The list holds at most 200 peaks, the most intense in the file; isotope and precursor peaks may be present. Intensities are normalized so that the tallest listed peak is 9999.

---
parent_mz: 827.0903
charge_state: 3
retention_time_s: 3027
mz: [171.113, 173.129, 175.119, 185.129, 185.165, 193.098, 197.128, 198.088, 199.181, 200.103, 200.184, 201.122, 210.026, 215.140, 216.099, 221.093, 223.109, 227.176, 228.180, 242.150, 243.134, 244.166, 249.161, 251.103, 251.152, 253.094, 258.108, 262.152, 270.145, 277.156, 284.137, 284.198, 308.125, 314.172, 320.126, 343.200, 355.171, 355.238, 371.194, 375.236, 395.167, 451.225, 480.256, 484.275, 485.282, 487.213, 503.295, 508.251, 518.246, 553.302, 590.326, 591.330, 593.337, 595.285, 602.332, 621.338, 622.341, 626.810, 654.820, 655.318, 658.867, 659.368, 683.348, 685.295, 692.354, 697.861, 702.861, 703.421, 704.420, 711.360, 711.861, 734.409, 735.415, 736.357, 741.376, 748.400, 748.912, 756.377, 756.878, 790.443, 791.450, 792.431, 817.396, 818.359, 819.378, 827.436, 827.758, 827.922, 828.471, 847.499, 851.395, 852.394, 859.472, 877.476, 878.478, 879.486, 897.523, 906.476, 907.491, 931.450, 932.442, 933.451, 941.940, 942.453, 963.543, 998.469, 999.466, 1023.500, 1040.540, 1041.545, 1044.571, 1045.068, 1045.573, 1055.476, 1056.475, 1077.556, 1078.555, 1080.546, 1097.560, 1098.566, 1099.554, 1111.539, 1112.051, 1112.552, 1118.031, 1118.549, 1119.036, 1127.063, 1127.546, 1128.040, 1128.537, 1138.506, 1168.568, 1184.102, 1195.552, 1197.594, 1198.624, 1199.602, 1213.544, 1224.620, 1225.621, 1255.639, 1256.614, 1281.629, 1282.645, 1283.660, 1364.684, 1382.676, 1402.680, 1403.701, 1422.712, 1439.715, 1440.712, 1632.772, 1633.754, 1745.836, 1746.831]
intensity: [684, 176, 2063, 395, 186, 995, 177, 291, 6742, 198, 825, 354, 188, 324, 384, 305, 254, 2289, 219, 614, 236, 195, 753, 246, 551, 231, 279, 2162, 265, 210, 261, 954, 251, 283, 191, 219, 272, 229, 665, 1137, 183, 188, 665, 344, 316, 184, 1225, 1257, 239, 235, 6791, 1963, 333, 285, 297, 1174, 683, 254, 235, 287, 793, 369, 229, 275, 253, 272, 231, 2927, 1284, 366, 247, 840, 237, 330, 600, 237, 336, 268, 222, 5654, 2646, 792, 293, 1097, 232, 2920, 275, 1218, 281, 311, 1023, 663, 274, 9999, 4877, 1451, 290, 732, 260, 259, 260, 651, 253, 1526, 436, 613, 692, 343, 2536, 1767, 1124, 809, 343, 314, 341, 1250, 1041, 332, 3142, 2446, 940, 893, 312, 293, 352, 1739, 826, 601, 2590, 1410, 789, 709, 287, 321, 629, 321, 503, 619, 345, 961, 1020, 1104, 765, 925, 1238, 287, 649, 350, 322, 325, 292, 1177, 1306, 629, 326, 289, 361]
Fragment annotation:
- y1+, 175.119
- y2+, 262.152
- y3+, 375.236
- y4+, 503.295
- y5+, 590.326
- y6+, 703.421
- y7+, 790.443
- y8+, 877.476
- y9+, 1040.540
- y10+, 1097.560
- y11+, 1198.624
- y12+, 1255.639
- y13+, 1402.680
- y15+, 1632.772
- y16+, 1745.836
- y17++, 941.940
- y21++, 1127.063
- b2+, 227.176
- b3+, 284.198
- b4+, 355.238
- b5+, 484.275
- b7+, 734.409
- b8+, 847.499
- b10+, 1077.556
- b11+, 1224.620
- b12+, 1281.629
- b13+, 1382.676
- b14+, 1439.715
- y4-H2O+, 485.282
- y6-H2O++, 343.200
- y8-H2O+, 859.472
- y9-NH3+, 1023.500
- y10-NH3+, 1080.546
- y17-NH3++, 933.451
- y21-H2O++, 1118.031
- y21-NH3++, 1118.549
- b13-H2O+, 1364.684
- b14-H2O++, 711.360
- a2+, 199.181
- int(LG), 171.113
- int(SL-CO), 173.129
- int(GY-CO), 193.098
- int(SQ-H2O), 198.088
- int(SL), 201.122
- int(EI-CO), 215.140
- int(SQ), 216.099
- int(GY), 221.093
- int(YS-CO), 223.109
- int(QL), 242.150
- int(EI), 243.134
- int(YS), 251.103
- int(IH), 251.152
- int(GAE), 258.108
- int(GYS), 308.125
- int(AEI), 314.172
- int(DFG), 320.126
- int(LGAE), 371.194
- a2+ iso1, 200.184
- b2+ iso1, 228.180
- y5+ iso1, 591.330
- y6+ iso1, 704.420
- b14-H2O++ iso1, 711.861
- b7+ iso1, 735.415
- y7+ iso1, 791.450
- y8+ iso1, 878.478
- y8+ iso2, 879.486
- y9+ iso1, 1041.545
- b10+ iso1, 1078.555
- y10+ iso1, 1098.566
- b11+ iso1, 1225.621
- b14+ iso1, 1440.712
- y16+ iso1, 1746.831
Match: LLGAEIHLDDFGTGYSSLSQLSR
Confidence: very strong
Alternatives: none close
PTMs: none | Chemical formula: C109H171N29O37 | Calculated monoisotopic mass: 2478.2391 Da | Precursor error: +4.0 ppm | Bond coverage: 20 of 22 | Stretches of unproven order: none

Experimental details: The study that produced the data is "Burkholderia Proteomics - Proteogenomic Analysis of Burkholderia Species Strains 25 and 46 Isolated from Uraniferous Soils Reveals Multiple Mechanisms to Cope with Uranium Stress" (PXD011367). Organism of origin: Burkholderia sp. H5.7(2011). Recorded for this sample: strain: SRS-46; genome: SAMN08567954; material: cells; treatment: untreated (no uranium); dose: 0 µM uranium; time: 1 day; medium: 4 M medium with 0.04% yeast extract. For digestion, trypsin was used. MS used: Q Exactive.